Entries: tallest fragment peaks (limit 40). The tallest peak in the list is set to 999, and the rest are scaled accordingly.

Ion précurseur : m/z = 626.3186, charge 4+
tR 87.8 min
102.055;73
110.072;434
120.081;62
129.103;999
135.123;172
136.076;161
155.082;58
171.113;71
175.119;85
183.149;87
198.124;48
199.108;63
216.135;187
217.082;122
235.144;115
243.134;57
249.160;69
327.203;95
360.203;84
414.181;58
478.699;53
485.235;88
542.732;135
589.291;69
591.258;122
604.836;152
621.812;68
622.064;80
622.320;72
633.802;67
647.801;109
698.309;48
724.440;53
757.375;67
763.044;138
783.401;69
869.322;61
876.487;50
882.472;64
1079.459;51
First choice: SKTEDHEEAGPLPTKVNLAHSEI (fairly confident, 90%)
Mods: none | Chemical formula: C107H172N30O39 | Calculated mass: 2501.2398 Da | Precursor mass error: +2.2 ppm | Intensity explained: 51% | Species: Homo sapiens | Residues the ladder does not order: S1-K2, T3-H6, A9-G10, P13-K15, N17-A19, H20-I23
Fragment ions:
  102.055 Imm-E
  110.072 Imm-H
  155.082 int. GP
  198.124 b2-H2O
  199.108 b2-NH3
  216.135 b2
  217.082 int. SE
  243.134 y2-H2O
  327.203 int. PTK
  414.181 b7^2+
  478.699 b8^2+
  485.235 y4
  542.732 b10^2+
  591.258 b11^2+
  604.836 y11^2+
  621.812 precursor-H2O^4+
  622.064 precursor-NH3^4+
  622.320 precursor-NH3^4+ isotope
  647.801 b12^2+
  698.309 b6
  763.044 y21^3+
  783.401 y7
  882.472 y8

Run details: The sample derives from Homo sapiens. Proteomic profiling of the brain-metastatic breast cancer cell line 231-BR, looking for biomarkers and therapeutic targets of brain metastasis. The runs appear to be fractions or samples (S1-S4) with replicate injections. The data were collected using HCD fragmentation.